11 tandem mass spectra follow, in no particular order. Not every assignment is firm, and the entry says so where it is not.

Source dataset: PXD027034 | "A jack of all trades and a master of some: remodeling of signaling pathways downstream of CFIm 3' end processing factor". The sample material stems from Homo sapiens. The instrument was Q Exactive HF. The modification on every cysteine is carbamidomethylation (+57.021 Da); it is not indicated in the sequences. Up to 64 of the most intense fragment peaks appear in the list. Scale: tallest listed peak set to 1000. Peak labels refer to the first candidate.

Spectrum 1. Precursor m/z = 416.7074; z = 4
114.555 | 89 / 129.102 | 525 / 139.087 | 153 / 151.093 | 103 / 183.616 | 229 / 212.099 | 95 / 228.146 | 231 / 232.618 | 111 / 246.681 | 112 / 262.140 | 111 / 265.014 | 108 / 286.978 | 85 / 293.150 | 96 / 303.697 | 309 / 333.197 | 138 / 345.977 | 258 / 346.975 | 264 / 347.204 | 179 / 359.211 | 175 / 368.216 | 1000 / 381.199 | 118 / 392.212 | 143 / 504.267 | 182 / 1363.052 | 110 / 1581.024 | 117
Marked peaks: no ion series assigned
Proposed sequence: none found

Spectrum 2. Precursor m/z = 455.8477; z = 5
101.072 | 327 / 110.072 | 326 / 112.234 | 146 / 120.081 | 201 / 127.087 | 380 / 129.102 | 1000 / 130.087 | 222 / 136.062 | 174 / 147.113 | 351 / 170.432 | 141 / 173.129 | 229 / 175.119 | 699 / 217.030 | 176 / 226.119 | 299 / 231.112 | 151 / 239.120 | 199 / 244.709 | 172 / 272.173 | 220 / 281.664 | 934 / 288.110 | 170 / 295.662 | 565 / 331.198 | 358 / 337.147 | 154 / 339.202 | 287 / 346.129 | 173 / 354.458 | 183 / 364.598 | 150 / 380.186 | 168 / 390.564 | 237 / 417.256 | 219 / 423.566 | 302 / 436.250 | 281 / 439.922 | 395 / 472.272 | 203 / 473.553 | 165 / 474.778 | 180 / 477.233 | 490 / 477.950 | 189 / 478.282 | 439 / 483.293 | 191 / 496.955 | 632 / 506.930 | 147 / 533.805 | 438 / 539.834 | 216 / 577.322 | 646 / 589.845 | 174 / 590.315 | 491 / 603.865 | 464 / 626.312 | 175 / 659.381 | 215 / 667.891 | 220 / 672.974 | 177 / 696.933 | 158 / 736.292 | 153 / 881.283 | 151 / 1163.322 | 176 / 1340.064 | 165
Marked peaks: no ion series assigned
Proposed sequence: unassigned

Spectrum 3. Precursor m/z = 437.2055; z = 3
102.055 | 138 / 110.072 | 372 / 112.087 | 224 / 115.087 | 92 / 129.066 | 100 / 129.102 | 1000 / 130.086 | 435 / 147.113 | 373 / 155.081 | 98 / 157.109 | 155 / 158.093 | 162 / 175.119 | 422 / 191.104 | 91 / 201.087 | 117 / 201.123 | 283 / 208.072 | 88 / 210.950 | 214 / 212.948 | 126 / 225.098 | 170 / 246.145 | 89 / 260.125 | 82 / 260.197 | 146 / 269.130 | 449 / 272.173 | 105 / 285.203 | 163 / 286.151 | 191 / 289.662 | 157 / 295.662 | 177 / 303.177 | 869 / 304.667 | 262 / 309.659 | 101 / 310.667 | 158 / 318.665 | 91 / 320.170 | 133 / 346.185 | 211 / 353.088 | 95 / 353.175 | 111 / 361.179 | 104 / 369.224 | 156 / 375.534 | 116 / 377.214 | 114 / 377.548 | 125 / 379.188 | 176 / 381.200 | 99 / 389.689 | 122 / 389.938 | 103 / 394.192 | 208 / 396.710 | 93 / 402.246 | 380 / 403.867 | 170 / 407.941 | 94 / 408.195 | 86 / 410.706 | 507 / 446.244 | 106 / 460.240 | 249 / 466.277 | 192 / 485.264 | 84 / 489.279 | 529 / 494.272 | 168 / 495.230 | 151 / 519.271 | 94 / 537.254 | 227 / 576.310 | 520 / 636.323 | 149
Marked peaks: Imm-H (110.072); Imm-R-NH3 (112.087); y(1)-H2O (157.109); y(1)-NH3 (158.093); y(1) (175.119); b(3)²⁺ (191.104); b(2) (225.098); b(5)-H3PO4²⁺ (269.130); y(3)-NH3 (286.151); y(3) (303.177); b(6)-H3PO4²⁺ (318.665); b(3) (381.200); y(4) (402.246); y(11)³⁺ (408.195); y(5) (489.279); y(10)-H3PO4²⁺ (494.272); b(5)-H3PO4 (537.254); y(6) (576.310); b(6)-H3PO4 (636.323)
Proposed sequence: SHRS[Phospho]SVSSVGAR, probability 0.55; else SHRSS[Phospho]VSSVGAR, probability 0.40
Same sequence; the site is what is uncertain.

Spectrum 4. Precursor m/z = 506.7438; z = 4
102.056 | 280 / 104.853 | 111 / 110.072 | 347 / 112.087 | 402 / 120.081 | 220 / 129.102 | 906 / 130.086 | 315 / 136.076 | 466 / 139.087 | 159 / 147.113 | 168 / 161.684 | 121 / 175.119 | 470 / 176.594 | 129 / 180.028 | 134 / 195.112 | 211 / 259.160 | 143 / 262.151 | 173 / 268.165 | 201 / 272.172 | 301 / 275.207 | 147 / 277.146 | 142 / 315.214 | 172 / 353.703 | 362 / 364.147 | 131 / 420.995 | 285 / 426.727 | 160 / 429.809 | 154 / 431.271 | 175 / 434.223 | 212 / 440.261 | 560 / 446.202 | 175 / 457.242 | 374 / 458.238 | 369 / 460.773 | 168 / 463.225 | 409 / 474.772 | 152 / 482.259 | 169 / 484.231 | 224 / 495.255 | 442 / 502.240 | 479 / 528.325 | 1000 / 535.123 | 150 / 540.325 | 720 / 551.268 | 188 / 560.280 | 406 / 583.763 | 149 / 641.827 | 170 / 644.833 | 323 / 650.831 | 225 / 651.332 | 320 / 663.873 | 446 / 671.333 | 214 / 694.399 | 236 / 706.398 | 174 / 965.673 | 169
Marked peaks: no ion series assigned
Proposed sequence: unknown

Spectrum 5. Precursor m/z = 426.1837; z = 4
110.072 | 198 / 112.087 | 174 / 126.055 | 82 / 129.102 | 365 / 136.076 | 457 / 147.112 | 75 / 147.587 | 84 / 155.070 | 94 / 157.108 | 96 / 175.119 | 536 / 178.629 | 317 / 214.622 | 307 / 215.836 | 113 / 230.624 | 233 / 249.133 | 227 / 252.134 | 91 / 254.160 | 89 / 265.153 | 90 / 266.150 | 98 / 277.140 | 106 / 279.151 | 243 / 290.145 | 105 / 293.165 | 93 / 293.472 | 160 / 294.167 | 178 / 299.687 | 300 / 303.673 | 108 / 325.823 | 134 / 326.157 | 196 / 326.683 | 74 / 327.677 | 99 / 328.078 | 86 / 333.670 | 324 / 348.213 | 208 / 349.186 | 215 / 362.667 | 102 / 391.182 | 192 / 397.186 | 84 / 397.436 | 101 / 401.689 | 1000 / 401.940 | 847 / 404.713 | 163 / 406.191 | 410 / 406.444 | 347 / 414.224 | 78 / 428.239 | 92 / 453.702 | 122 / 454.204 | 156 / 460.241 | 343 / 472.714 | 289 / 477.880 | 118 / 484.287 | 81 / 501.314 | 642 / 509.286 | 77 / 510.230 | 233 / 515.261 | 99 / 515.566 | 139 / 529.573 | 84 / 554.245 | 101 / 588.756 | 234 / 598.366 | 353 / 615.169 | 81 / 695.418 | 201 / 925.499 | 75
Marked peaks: Imm-R-NH3 (112.087); Imm-Y (136.076); b(2)²⁺ (157.108); y(1) (175.119); b(3)²⁺ (214.622); b(4)-H3PO4²⁺ (249.133); y(2) (290.145); y(5)²⁺ (333.670); y(6)²⁺ (391.182); p-H3PO4⁴⁺ (401.689); p-H3PO4⁴⁺ isotope (401.940); b(3) (428.239); y(7)²⁺ (472.714); y(4) (510.230); y(8)²⁺ (554.245); y(9)-H3PO4²⁺ (588.756)
Proposed sequence: RRDS[Phospho]YYDRGYDR, probability 0.98
Precursor error: +0.0 ppm | Share of listed intensity explained: 39% | Bond coverage: 9 of 11

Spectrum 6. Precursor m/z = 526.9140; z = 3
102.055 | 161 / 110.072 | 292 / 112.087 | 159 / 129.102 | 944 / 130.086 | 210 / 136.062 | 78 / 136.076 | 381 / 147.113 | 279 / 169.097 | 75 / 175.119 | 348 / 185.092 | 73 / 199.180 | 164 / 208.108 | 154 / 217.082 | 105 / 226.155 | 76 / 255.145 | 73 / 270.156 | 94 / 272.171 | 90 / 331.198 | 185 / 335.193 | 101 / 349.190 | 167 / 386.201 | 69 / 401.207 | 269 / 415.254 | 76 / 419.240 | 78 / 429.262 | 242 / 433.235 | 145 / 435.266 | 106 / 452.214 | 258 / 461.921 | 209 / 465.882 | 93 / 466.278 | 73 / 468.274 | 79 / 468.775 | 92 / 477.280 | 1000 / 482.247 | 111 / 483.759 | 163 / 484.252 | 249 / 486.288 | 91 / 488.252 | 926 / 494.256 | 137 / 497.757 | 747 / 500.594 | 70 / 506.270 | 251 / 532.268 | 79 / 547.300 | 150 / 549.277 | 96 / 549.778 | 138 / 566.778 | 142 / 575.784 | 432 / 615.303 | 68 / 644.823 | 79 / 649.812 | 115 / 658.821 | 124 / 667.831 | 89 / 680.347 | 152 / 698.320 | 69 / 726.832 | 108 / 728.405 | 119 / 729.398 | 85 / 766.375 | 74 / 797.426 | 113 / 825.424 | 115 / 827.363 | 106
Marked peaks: Imm-E (102.055); Imm-R-NH3 (112.087); y(1)-H2O (129.102); y(1)-NH3 (130.086); y(1) (147.113); b(4)²⁺ (270.156); y(3) (331.198); b(6)²⁺ (349.190); b(8)²⁺ (433.235); p-H3PO4³⁺ (494.256); b(9)²⁺ (497.757); b(10)-H2O²⁺ (532.268); b(11)-H3PO4²⁺ (575.784); b(13)-H3PO4²⁺ (667.831); b(6)-NH3 (680.347)
Proposed sequence: RRPESAPAESS[Phospho]PSK, probability 0.60; else RRPESAPAES[Phospho]SPSK, probability 0.30
Same sequence; the site is what is uncertain.

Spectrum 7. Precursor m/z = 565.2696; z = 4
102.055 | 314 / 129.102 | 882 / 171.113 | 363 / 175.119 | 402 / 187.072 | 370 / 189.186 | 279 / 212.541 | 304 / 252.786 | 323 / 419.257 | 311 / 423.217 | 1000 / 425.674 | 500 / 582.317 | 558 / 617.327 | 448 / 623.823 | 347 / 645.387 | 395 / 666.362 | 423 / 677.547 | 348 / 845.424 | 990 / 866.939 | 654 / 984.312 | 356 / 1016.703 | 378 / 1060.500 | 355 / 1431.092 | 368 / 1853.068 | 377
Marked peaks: no ion series assigned
Proposed sequence: unidentified

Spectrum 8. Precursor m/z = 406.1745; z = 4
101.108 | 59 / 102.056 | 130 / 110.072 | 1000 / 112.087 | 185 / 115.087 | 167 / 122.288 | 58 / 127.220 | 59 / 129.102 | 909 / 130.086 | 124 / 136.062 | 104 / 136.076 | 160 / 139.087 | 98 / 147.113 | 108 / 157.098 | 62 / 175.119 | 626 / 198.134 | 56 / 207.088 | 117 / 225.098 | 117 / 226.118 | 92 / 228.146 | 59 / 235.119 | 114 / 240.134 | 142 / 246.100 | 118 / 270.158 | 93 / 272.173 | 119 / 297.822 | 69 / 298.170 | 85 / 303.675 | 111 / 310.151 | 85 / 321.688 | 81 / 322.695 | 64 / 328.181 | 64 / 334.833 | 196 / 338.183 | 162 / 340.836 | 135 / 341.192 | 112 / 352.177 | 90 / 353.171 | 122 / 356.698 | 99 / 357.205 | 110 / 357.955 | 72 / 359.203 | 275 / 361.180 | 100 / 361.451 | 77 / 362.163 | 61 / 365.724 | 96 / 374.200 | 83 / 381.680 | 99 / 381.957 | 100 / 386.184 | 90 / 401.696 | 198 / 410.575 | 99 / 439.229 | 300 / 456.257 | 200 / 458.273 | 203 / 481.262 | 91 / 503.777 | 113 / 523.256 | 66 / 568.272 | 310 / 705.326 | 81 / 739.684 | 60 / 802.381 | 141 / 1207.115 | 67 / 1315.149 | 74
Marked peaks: Imm-K (101.108); Imm-E (102.056); Imm-H (110.072); Imm-R-NH3 (112.087); Imm-Y (136.076); y(1) (175.119); b(2)-H2O (207.088); b(2) (225.098); y(2) (338.183); y(5)²⁺ (353.171); p-H3PO4⁴⁺ (381.680); y(6)²⁺ (401.696); y(3) (439.229); y(8)²⁺ (523.256); y(4) (568.272); y(5) (705.326); y(6) (802.381)
Proposed sequence: HSS[Phospho]GQDKPHETYR, probability 0.65; else HS[Phospho]SGQDKPHETYR, probability 0.30
Same sequence; the site is what is uncertain.

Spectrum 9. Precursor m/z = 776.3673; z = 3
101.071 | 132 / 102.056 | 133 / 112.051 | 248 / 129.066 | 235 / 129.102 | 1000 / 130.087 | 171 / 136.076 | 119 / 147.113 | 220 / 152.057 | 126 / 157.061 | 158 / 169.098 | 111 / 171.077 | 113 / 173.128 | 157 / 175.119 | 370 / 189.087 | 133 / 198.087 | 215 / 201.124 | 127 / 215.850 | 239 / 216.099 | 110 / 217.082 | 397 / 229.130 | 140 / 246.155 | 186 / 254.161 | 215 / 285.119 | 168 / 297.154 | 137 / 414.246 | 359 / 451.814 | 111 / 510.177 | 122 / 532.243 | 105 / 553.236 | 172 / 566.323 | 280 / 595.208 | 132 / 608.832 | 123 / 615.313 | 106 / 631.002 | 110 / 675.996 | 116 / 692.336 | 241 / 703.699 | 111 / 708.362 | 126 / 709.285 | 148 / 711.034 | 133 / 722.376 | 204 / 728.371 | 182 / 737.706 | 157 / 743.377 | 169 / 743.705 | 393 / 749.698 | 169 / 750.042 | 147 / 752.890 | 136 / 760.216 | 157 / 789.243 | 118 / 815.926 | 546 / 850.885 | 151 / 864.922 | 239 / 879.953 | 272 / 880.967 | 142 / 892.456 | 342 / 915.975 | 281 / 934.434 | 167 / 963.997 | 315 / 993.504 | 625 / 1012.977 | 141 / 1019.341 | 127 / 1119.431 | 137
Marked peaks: no ion series assigned
Proposed sequence: unknown

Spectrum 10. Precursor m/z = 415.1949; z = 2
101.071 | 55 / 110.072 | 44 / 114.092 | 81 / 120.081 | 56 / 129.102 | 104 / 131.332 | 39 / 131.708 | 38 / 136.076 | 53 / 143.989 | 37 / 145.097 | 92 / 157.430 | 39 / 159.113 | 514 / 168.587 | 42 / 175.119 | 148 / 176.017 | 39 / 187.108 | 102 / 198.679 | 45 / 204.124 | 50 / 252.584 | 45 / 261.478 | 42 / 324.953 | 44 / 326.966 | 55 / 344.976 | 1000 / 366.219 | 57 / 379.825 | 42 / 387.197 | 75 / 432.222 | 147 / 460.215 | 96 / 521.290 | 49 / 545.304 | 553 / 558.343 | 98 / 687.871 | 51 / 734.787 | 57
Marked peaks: a(2) (159.113); y(1) (175.119); b(2) (187.108); p-H3PO4²⁺ (366.219); y(4)-H3PO4 (432.222); y(5)-H3PO4 (545.304)
Proposed sequence: SVLS[Phospho]TSR, probability 0.80; else SVLST[Phospho]SR, probability 0.10; else SVLSTS[Phospho]R, probability 0.05
Same sequence; the site is what is uncertain.

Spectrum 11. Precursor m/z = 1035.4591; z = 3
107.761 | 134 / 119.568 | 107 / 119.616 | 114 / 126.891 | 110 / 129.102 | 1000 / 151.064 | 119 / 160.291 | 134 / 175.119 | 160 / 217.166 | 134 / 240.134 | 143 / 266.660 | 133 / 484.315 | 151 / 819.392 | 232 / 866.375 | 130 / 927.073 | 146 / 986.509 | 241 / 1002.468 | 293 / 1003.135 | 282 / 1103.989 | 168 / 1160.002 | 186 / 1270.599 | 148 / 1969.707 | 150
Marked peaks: no ion series assigned
Proposed sequence: unidentified